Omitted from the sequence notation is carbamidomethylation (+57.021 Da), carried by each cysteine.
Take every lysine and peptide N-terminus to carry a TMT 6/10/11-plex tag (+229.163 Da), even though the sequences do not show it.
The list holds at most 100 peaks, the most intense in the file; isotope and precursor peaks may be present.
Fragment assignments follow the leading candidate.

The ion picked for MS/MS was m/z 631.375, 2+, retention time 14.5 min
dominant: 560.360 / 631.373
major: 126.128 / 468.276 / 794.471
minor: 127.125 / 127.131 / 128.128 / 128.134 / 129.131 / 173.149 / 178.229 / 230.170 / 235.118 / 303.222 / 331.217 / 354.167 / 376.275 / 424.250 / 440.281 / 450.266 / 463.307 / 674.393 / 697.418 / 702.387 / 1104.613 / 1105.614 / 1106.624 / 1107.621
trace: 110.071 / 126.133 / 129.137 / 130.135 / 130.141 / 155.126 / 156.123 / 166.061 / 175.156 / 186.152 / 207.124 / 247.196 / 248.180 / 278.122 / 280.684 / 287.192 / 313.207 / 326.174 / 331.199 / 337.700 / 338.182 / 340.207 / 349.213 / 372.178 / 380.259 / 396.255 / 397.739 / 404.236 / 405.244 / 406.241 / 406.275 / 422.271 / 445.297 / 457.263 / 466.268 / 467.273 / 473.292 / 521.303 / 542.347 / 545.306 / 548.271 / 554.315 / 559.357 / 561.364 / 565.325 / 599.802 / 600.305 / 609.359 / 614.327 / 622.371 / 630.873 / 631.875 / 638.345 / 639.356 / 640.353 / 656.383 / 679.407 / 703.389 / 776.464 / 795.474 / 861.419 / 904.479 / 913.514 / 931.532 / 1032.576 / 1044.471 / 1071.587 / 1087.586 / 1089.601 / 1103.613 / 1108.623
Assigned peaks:
560.360: y3
631.373: precursor²⁺
794.471: y5
468.276: b2
126.128: tag reporter
331.217: b1
230.170: intact tag
127.131: tag reporter
127.125: tag reporter
235.118: internal-HP
128.128: tag reporter
440.281: a2
702.387: b4
128.134: tag reporter
376.275: y1
697.418: y4
674.393: a4
463.307: y2
129.131: tag reporter
303.222: a1
450.266: b2-H2O
110.071: imm H
129.137: tag reporter
679.407: y4-H2O
457.263: y6-H2O²⁺
622.371: precursor-H2O²⁺
207.124: internal-HP-CO
561.364: y3 M+1
130.135: tag reporter
349.213: y4²⁺
631.875: precursor²⁺ M+1
795.474: y5 M+1
445.297: y2-H2O
397.739: y5²⁺
542.347: y3-H2O
776.464: y5-H2O
340.207: y4-H2O²⁺
565.325: b3
931.532: y6
913.514: y6-H2O
466.268: y6²⁺
372.178: internal-HPH
703.389: b4 M+1
130.141: tag reporter
126.133: tag reporter
Candidates:
* THPHPSK | 0.99
Calculated monoisotopic mass: 1260.7344 Da
Backbone bonds with an ion: 6 of 6
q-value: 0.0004
Protein match: Serine/threonine-protein phosphatase (Ppp3cc, E2CWF0)
Measured neutral mass: 1260.735 Da
Residues whose order the peaks leave open: none

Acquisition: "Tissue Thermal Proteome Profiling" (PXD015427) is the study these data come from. The specimen is from Rattus norvegicus. The proteins underwent trypsin digestion. The fragmentation method was HCD, and the measurements were made on Q Exactive.